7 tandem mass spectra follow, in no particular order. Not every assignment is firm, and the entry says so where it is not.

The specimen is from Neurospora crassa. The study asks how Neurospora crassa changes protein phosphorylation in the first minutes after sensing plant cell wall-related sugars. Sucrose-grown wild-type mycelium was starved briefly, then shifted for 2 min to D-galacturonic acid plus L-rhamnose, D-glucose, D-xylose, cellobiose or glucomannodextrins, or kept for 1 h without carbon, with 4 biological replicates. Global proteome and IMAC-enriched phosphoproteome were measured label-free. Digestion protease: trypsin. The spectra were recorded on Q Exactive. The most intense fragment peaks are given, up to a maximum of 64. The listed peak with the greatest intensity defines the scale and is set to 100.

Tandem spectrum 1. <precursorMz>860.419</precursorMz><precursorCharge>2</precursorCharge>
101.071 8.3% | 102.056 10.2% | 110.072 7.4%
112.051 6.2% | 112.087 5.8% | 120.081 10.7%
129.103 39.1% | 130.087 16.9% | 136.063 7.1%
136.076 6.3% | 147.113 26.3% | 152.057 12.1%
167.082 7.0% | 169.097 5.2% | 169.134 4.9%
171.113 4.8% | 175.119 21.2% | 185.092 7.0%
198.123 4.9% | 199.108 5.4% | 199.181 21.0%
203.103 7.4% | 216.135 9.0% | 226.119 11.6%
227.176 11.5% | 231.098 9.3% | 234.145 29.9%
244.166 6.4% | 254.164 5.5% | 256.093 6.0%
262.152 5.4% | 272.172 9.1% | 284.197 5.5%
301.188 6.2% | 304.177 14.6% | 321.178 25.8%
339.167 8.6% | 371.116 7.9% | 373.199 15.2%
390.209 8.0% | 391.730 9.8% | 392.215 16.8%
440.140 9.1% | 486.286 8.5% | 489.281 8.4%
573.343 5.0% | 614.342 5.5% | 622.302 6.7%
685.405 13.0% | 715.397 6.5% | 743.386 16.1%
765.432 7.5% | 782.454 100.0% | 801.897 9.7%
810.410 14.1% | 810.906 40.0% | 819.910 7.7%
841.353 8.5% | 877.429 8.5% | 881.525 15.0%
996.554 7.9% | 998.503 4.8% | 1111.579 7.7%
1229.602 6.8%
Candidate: LLGS(+79.97)SADDVPPVVQSR
Est. probability: 50%
Could also be: LLGSS(+79.97)ADDVPPVVQSR (50%)
Assigned peaks (first sequence):
101.071 8.3% Imm-Q | 102.056 10.2% n/a | 110.072 7.4% n/a
112.051 6.2% n/a | 112.087 5.8% Imm-R-NH3 | 120.081 10.7% n/a
129.103 39.1% n/a | 130.087 16.9% n/a | 136.063 7.1% n/a
136.076 6.3% n/a | 147.113 26.3% n/a | 152.057 12.1% n/a
167.082 7.0% n/a | 169.097 5.2% n/a | 169.134 4.9% n/a
171.113 4.8% n/a | 175.119 21.2% y1 | 185.092 7.0% n/a
198.123 4.9% n/a | 199.108 5.4% n/a | 199.181 21.0% a2
203.103 7.4% n/a | 216.135 9.0% n/a | 226.119 11.6% n/a
227.176 11.5% b2 | 231.098 9.3% n/a | 234.145 29.9% n/a
244.166 6.4% n/a | 254.164 5.5% n/a | 256.093 6.0% n/a
262.152 5.4% y2 | 272.172 9.1% n/a | 284.197 5.5% b3
301.188 6.2% n/a | 304.177 14.6% n/a | 321.178 25.8% n/a
339.167 8.6% n/a | 371.116 7.9% n/a | 373.199 15.2% n/a
390.209 8.0% y3 | 391.730 9.8% n/a | 392.215 16.8% n/a
440.140 9.1% n/a | 486.286 8.5% n/a | 489.281 8.4% y4
573.343 5.0% n/a | 614.342 5.5% n/a | 622.302 6.7% n/a
685.405 13.0% y6 | 715.397 6.5% n/a | 743.386 16.1% n/a
765.432 7.5% y7-NH3 | 782.454 100.0% y7 | 801.897 9.7% n/a
810.410 14.1% n/a | 810.906 40.0% n/a | 819.910 7.7% n/a
841.353 8.5% n/a | 877.429 8.5% n/a | 881.525 15.0% y8
996.554 7.9% y9 | 998.503 4.8% n/a | 1111.579 7.7% y10
1229.602 6.8% n/a

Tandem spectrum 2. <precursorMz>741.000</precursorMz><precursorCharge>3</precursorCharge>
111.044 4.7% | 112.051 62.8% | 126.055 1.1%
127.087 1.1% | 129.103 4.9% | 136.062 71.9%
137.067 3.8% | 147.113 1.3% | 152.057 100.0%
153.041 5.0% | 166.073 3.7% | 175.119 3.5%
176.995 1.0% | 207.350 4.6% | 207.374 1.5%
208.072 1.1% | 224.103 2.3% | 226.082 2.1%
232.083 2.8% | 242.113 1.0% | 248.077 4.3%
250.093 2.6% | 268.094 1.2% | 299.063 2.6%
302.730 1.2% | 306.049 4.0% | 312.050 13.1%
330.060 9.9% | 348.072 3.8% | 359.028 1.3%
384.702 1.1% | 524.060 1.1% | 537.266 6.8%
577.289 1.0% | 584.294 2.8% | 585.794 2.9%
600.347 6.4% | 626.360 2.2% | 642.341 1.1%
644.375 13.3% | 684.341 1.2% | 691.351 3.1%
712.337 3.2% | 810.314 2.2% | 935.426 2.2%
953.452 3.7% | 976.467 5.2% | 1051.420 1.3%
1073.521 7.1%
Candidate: S(+79.97)RPGSSSAPSGPPPSSGASAASNK
Est. probability: 25%
Could also be: SRPGSSS(+79.97)APSGPPPSSGASAASNK (25%); SRPGSS(+79.97)SAPSGPPPSSGASAASNK (20%); SRPGS(+79.97)SSAPSGPPPSSGASAASNK (15%)
Assigned peaks (first sequence):
111.044 4.7% n/a | 112.051 62.8% n/a | 126.055 1.1% n/a
127.087 1.1% n/a | 129.103 4.9% y1-H2O | 136.062 71.9% n/a
137.067 3.8% n/a | 147.113 1.3% y1 | 152.057 100.0% n/a
153.041 5.0% n/a | 166.073 3.7% n/a | 175.119 3.5% n/a
176.995 1.0% n/a | 207.350 4.6% n/a | 207.374 1.5% n/a
208.072 1.1% n/a | 224.103 2.3% n/a | 226.082 2.1% n/a
232.083 2.8% n/a | 242.113 1.0% n/a | 248.077 4.3% n/a
250.093 2.6% n/a | 268.094 1.2% n/a | 299.063 2.6% n/a
302.730 1.2% n/a | 306.049 4.0% n/a | 312.050 13.1% n/a
330.060 9.9% n/a | 348.072 3.8% n/a | 359.028 1.3% n/a
384.702 1.1% n/a | 524.060 1.1% n/a | 537.266 6.8% y12++
577.289 1.0% y6 | 584.294 2.8% n/a | 585.794 2.9% y13++
600.347 6.4% n/a | 626.360 2.2% n/a | 642.341 1.1% n/a
644.375 13.3% n/a | 684.341 1.2% n/a | 691.351 3.1% n/a
712.337 3.2% b8-H3PO4 | 810.314 2.2% b8 | 935.426 2.2% n/a
953.452 3.7% b11-H3PO4 | 976.467 5.2% y11 | 1051.420 1.3% b11
1073.521 7.1% y12

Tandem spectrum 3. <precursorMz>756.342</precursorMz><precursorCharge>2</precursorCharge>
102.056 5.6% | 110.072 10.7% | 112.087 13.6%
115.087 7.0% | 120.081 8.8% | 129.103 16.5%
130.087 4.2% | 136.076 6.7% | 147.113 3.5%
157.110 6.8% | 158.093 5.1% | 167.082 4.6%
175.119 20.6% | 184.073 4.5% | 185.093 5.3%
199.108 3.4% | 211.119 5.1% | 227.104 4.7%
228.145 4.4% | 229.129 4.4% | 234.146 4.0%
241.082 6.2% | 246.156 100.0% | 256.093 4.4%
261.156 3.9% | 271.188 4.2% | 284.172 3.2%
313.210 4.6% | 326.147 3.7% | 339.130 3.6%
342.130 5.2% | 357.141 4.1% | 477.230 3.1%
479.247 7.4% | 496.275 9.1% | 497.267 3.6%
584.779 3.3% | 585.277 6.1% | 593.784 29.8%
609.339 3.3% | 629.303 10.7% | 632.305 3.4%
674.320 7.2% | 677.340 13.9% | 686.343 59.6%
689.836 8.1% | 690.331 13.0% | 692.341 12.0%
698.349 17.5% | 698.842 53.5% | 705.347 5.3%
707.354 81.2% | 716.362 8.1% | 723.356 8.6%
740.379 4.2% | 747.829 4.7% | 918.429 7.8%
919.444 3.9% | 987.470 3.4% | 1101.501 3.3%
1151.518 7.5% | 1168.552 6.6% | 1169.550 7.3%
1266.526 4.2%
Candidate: RRNS(+79.97)PEPFSDAR
Est. probability: 75%
Could also be: RRNSPEPFS(+79.97)DAR (20%)
Assigned peaks (first sequence):
102.056 5.6% Imm-E | 110.072 10.7% n/a | 112.087 13.6% Imm-R-NH3
115.087 7.0% n/a | 120.081 8.8% Imm-F | 129.103 16.5% n/a
130.087 4.2% n/a | 136.076 6.7% n/a | 147.113 3.5% n/a
157.110 6.8% y1-H2O | 158.093 5.1% y1-NH3 | 167.082 4.6% n/a
175.119 20.6% y1 | 184.073 4.5% n/a | 185.093 5.3% n/a
199.108 3.4% internal PE-CO | 211.119 5.1% n/a | 227.104 4.7% internal PE
228.145 4.4% y2-H2O | 229.129 4.4% y2-NH3 | 234.146 4.0% n/a
241.082 6.2% n/a | 246.156 100.0% y2 | 256.093 4.4% n/a
261.156 3.9% n/a | 271.188 4.2% n/a | 284.172 3.2% n/a
313.210 4.6% b2 | 326.147 3.7% n/a | 339.130 3.6% n/a
342.130 5.2% n/a | 357.141 4.1% n/a | 477.230 3.1% n/a
479.247 7.4% n/a | 496.275 9.1% b4-H3PO4 | 497.267 3.6% n/a
584.779 3.3% b10-H3PO4++ | 585.277 6.1% n/a | 593.784 29.8% n/a
609.339 3.3% n/a | 629.303 10.7% y11-H3PO4++ | 632.305 3.4% n/a
674.320 7.2% y6-H2O | 677.340 13.9% n/a | 686.343 59.6% n/a
689.836 8.1% n/a | 690.331 13.0% n/a | 692.341 12.0% y6
698.349 17.5% n/a | 698.842 53.5% n/a | 705.347 5.3% n/a
707.354 81.2% prec-H3PO4++ | 716.362 8.1% n/a | 723.356 8.6% n/a
740.379 4.2% n/a | 747.829 4.7% prec-NH3++ | 918.429 7.8% y8
919.444 3.9% n/a | 987.470 3.4% n/a | 1101.501 3.3% y10-H3PO4
1151.518 7.5% n/a | 1168.552 6.6% b10-H3PO4 | 1169.550 7.3% b10-H3PO4 isotope
1266.526 4.2% b10

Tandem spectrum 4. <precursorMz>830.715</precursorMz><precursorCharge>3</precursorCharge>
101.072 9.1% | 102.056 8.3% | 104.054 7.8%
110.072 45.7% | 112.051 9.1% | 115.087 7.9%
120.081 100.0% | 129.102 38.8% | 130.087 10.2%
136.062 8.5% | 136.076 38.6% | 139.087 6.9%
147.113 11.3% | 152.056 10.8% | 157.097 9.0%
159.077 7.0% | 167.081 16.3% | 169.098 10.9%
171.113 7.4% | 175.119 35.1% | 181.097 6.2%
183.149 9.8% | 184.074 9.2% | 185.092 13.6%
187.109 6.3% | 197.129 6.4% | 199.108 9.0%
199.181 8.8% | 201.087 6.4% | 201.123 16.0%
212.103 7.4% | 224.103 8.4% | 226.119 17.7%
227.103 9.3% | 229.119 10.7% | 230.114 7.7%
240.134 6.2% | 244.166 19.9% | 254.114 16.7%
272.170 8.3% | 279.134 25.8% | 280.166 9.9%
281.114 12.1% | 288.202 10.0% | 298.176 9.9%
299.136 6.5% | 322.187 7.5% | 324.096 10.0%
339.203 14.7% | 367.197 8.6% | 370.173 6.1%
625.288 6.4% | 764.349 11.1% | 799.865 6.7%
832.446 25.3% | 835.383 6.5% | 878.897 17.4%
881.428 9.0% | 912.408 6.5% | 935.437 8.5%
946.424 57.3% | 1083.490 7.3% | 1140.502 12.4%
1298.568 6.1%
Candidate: VGS(+79.97)PSLLSAASAASAGHPSHSTMMR
Est. probability: 98%
Could also be: n/a
Formula: C99H165N32O37PS2
Monoisotopic mass: 2489.1192 Da
Cleavages seen: 13 of 24
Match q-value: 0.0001
Assigned peaks:
101.072 9.1% n/a | 102.056 8.3% n/a | 104.054 7.8% Imm-M
110.072 45.7% Imm-H | 112.051 9.1% n/a | 115.087 7.9% n/a
120.081 100.0% n/a | 129.102 38.8% a2 | 130.087 10.2% n/a
136.062 8.5% n/a | 136.076 38.6% n/a | 139.087 6.9% b2-H2O
147.113 11.3% n/a | 152.056 10.8% n/a | 157.097 9.0% b2
159.077 7.0% n/a | 167.081 16.3% n/a | 169.098 10.9% n/a
171.113 7.4% n/a | 175.119 35.1% y1 | 181.097 6.2% n/a
183.149 9.8% n/a | 184.074 9.2% n/a | 185.092 13.6% n/a
187.109 6.3% n/a | 197.129 6.4% n/a | 199.108 9.0% n/a
199.181 8.8% n/a | 201.087 6.4% n/a | 201.123 16.0% n/a
212.103 7.4% internal SAA-H2O | 224.103 8.4% n/a | 226.119 17.7% b3-H3PO4
227.103 9.3% n/a | 229.119 10.7% n/a | 230.114 7.7% internal SAA
240.134 6.2% n/a | 244.166 19.9% n/a | 254.114 16.7% n/a
272.170 8.3% n/a | 279.134 25.8% n/a | 280.166 9.9% internal PSL-H2O
281.114 12.1% n/a | 288.202 10.0% n/a | 298.176 9.9% internal PSL
299.136 6.5% n/a | 322.187 7.5% n/a | 324.096 10.0% b3
339.203 14.7% n/a | 367.197 8.6% n/a | 370.173 6.1% n/a
625.288 6.4% y5 | 764.349 11.1% y15++ | 799.865 6.7% y16++
832.446 25.3% n/a | 835.383 6.5% y17++ | 878.897 17.4% y18++
881.428 9.0% n/a | 912.408 6.5% n/a | 935.437 8.5% y19++
946.424 57.3% y8 | 1083.490 7.3% y9 | 1140.502 12.4% y10
1298.568 6.1% y12

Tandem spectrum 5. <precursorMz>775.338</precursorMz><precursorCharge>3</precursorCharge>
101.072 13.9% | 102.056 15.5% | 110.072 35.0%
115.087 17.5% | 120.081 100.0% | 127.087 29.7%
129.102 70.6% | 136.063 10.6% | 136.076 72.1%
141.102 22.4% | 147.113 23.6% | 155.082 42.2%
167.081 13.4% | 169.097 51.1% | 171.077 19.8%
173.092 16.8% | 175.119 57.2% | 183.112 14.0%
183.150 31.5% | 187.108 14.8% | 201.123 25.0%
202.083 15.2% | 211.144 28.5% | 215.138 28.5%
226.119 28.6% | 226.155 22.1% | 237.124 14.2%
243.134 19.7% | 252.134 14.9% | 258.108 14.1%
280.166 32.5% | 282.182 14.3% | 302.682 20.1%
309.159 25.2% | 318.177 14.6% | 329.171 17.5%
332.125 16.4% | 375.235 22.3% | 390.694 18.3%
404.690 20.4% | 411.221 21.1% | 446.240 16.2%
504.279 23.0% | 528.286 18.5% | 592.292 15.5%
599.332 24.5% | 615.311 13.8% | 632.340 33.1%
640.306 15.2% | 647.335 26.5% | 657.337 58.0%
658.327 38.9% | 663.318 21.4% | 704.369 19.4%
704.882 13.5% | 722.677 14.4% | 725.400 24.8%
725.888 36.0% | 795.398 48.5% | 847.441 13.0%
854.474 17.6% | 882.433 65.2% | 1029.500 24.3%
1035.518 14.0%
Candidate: YTHS(+79.97)HSISTSNFSYQETVR
Est. probability: 35%
Could also be: YTHSHS(+79.97)ISTSNFSYQETVR (25%); YT(+79.97)HSHSISTSNFSYQETVR (20%); anything else (20%)
Assigned peaks (first sequence):
101.072 13.9% Imm-Q | 102.056 15.5% Imm-E | 110.072 35.0% Imm-H
115.087 17.5% n/a | 120.081 100.0% Imm-F | 127.087 29.7% n/a
129.102 70.6% n/a | 136.063 10.6% n/a | 136.076 72.1% Imm-Y
141.102 22.4% n/a | 147.113 23.6% n/a | 155.082 42.2% n/a
167.081 13.4% n/a | 169.097 51.1% n/a | 171.077 19.8% n/a
173.092 16.8% n/a | 175.119 57.2% y1 | 183.112 14.0% n/a
183.150 31.5% n/a | 187.108 14.8% n/a | 201.123 25.0% n/a
202.083 15.2% n/a | 211.144 28.5% n/a | 215.138 28.5% n/a
226.119 28.6% n/a | 226.155 22.1% n/a | 237.124 14.2% a2
243.134 19.7% n/a | 252.134 14.9% n/a | 258.108 14.1% n/a
280.166 32.5% n/a | 282.182 14.3% n/a | 302.682 20.1% n/a
309.159 25.2% n/a | 318.177 14.6% n/a | 329.171 17.5% n/a
332.125 16.4% n/a | 375.235 22.3% y3 | 390.694 18.3% n/a
404.690 20.4% b7-H3PO4++ | 411.221 21.1% n/a | 446.240 16.2% n/a
504.279 23.0% y4 | 528.286 18.5% n/a | 592.292 15.5% n/a
599.332 24.5% n/a | 615.311 13.8% y5-NH3 | 632.340 33.1% y5
640.306 15.2% n/a | 647.335 26.5% n/a | 657.337 58.0% n/a
658.327 38.9% n/a | 663.318 21.4% n/a | 704.369 19.4% n/a
704.882 13.5% n/a | 722.677 14.4% n/a | 725.400 24.8% n/a
725.888 36.0% n/a | 795.398 48.5% y6 | 847.441 13.0% n/a
854.474 17.6% n/a | 882.433 65.2% y7 | 1029.500 24.3% y8
1035.518 14.0% n/a

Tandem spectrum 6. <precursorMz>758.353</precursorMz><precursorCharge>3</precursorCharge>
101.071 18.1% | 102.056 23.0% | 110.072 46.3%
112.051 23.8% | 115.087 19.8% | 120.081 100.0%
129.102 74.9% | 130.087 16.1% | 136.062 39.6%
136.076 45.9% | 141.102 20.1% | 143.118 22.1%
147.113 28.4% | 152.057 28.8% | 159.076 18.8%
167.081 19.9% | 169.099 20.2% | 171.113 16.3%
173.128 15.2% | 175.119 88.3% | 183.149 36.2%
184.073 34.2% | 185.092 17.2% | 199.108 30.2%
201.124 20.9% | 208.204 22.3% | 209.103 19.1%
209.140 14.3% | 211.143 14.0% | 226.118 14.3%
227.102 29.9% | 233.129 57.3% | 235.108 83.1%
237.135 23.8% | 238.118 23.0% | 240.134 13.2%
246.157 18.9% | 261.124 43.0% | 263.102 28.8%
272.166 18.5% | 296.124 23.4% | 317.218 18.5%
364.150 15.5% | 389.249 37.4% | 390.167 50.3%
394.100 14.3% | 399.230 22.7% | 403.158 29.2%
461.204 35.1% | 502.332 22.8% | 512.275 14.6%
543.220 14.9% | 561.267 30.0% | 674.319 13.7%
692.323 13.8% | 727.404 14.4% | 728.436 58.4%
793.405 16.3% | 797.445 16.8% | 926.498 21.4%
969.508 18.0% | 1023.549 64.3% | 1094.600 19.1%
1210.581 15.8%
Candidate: DFTGISAPYEAPES(+79.97)PEITIR
Est. probability: 99%
Could also be: n/a
Formula: C98H150N23O37P
Monoisotopic mass: 2272.0301 Da
Cleavages seen: 8 of 19
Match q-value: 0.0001
Assigned peaks:
101.071 18.1% n/a | 102.056 23.0% Imm-E | 110.072 46.3% n/a
112.051 23.8% n/a | 115.087 19.8% n/a | 120.081 100.0% Imm-F
129.102 74.9% n/a | 130.087 16.1% n/a | 136.062 39.6% n/a
136.076 45.9% Imm-Y | 141.102 20.1% n/a | 143.118 22.1% n/a
147.113 28.4% n/a | 152.057 28.8% n/a | 159.076 18.8% n/a
167.081 19.9% n/a | 169.099 20.2% n/a | 171.113 16.3% n/a
173.128 15.2% n/a | 175.119 88.3% y1 | 183.149 36.2% n/a
184.073 34.2% n/a | 185.092 17.2% n/a | 199.108 30.2% n/a
201.124 20.9% n/a | 208.204 22.3% n/a | 209.103 19.1% n/a
209.140 14.3% n/a | 211.143 14.0% n/a | 226.118 14.3% n/a
227.102 29.9% n/a | 233.129 57.3% n/a | 235.108 83.1% a2
237.135 23.8% n/a | 238.118 23.0% n/a | 240.134 13.2% n/a
246.157 18.9% n/a | 261.124 43.0% n/a | 263.102 28.8% b2
272.166 18.5% n/a | 296.124 23.4% n/a | 317.218 18.5% n/a
364.150 15.5% b3 | 389.249 37.4% y3 | 390.167 50.3% internal PYE
394.100 14.3% internal PES(+79.97) | 399.230 22.7% y7-H3PO4++ | 403.158 29.2% b4-H2O
461.204 35.1% internal APYE | 502.332 22.8% y4 | 512.275 14.6% y9-H3PO4++
543.220 14.9% n/a | 561.267 30.0% y9++ | 674.319 13.7% b7-H2O
692.323 13.8% b7 | 727.404 14.4% n/a | 728.436 58.4% y6
793.405 16.3% n/a | 797.445 16.8% y7-H3PO4 | 926.498 21.4% y8-H3PO4
969.508 18.0% n/a | 1023.549 64.3% y9-H3PO4 | 1094.600 19.1% n/a
1210.581 15.8% n/a

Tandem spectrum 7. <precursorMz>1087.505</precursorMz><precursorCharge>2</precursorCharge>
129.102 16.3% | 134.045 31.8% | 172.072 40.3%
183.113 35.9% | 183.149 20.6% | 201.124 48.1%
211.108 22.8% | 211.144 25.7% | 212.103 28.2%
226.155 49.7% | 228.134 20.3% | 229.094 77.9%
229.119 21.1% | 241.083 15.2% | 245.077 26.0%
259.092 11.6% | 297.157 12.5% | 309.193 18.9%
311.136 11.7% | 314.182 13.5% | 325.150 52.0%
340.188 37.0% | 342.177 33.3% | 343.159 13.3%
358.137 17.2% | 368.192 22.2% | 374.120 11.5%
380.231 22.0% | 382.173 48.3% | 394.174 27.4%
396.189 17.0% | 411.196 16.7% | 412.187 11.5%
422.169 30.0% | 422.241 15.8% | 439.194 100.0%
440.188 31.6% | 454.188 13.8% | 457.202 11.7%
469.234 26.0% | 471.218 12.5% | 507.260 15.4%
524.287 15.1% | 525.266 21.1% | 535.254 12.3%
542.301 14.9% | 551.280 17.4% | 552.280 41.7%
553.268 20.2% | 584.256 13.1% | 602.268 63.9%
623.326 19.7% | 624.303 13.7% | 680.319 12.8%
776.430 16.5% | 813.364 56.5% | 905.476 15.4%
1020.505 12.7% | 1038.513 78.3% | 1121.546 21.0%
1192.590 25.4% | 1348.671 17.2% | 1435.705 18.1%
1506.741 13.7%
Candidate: EVNGGLASGVAT(+79.97)PKPNPLEED
Est. probability: 99%
Could also be: n/a
Formula: C89H145N24O37P
Monoisotopic mass: 2172.9940 Da
Cleavages seen: 7 of 20
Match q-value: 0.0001
Assigned peaks:
129.102 16.3% n/a | 134.045 31.8% y1 | 172.072 40.3% internal NG
183.113 35.9% n/a | 183.149 20.6% internal PL-CO | 201.124 48.1% a2
211.108 22.8% b2-H2O | 211.144 25.7% internal PL | 212.103 28.2% internal PN
226.155 49.7% internal PK | 228.134 20.3% internal GGL | 229.094 77.9% internal NGG
229.119 21.1% b2 | 241.083 15.2% internal EE-H2O | 245.077 26.0% y2-H2O
259.092 11.6% internal EE | 297.157 12.5% n/a | 309.193 18.9% n/a
311.136 11.7% n/a | 314.182 13.5% n/a | 325.150 52.0% b3-H2O
340.188 37.0% internal PLE | 342.177 33.3% internal NGGL | 343.159 13.3% b3
358.137 17.2% n/a | 368.192 22.2% n/a | 374.120 11.5% y3-H2O
380.231 22.0% n/a | 382.173 48.3% b4-H2O | 394.174 27.4% n/a
396.189 17.0% n/a | 411.196 16.7% n/a | 412.187 11.5% n/a
422.169 30.0% n/a | 422.241 15.8% internal PNPL | 439.194 100.0% b5-H2O
440.188 31.6% n/a | 454.188 13.8% n/a | 457.202 11.7% b5
469.234 26.0% n/a | 471.218 12.5% n/a | 507.260 15.4% n/a
524.287 15.1% n/a | 525.266 21.1% n/a | 535.254 12.3% n/a
542.301 14.9% n/a | 551.280 17.4% internal PNPLE | 552.280 41.7% b6-H2O
553.268 20.2% b6-NH3 | 584.256 13.1% y5-H2O | 602.268 63.9% y5
623.326 19.7% n/a | 624.303 13.7% b7-NH3 | 680.319 12.8% n/a
776.430 16.5% n/a | 813.364 56.5% y7 | 905.476 15.4% n/a
1020.505 12.7% y9-H2O | 1038.513 78.3% y9 | 1121.546 21.0% y10-H3PO4
1192.590 25.4% y11-H3PO4 | 1348.671 17.2% y13-H3PO4 | 1435.705 18.1% y14-H3PO4
1506.741 13.7% y15-H3PO4